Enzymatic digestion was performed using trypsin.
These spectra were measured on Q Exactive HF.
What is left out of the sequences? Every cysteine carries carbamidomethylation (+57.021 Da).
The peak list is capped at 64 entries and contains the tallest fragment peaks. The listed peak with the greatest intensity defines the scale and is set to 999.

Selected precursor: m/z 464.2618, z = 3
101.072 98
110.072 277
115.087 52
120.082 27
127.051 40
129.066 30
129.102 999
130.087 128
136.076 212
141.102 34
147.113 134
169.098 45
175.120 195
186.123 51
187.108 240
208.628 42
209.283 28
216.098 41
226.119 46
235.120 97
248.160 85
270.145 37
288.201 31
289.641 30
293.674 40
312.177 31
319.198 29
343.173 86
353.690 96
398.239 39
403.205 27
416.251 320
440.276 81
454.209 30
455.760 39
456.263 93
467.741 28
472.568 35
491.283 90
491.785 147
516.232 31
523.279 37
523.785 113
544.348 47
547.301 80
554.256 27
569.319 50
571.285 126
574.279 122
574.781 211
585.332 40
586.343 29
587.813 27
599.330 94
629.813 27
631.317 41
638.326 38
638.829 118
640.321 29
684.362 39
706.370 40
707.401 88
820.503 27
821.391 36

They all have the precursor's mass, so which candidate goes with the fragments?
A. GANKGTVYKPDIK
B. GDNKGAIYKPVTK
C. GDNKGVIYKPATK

It's C: GDNKGVIYKPATK.

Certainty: 99%
Peaks accounted for: 129.102: y1-H2O, 130.087: y1-NH3, 136.076: Y immonium, 147.113: y1, 208.628: y4²⁺, 248.160: y2, 270.145: int PAT, 319.198: y3, 398.239: y4-H2O, 416.251: y4, 454.209: b5-H2O, 544.348: y5, 554.256: b6-NH3, 571.285: b6, 684.362: b7, 707.401: y6, 820.503: y7